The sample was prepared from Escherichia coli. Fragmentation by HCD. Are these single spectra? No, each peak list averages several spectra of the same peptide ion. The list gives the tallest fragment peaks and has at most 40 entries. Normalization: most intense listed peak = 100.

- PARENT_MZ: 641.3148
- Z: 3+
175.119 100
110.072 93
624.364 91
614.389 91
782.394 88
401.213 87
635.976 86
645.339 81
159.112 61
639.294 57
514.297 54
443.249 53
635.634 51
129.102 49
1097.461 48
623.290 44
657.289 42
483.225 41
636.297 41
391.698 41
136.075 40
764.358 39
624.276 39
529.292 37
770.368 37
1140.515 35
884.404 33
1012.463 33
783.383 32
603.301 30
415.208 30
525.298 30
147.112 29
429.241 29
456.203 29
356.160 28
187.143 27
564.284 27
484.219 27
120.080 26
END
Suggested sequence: RNPDSSLNQQHMLPER
Estimated probability: 99%
Next best: none
Mods: none | Chemical formula: C78H128N28O27S | Bonds covered: 11 of 15 | Organism: Escherichia coli
Explained peaks:
110.072: immonium H
136.075: b2^2
175.119: y1
391.698: y6^2
401.213: y3
483.225: b4
514.297: y4
635.634: precursor-NH3^3
635.976: precursor-NH3^3 iso1
639.294: b11^2
645.339: y5
657.289: b6
764.358: y6-H2O
770.368: b7
782.394: y6
884.404: b8
1012.463: b9
1140.515: b10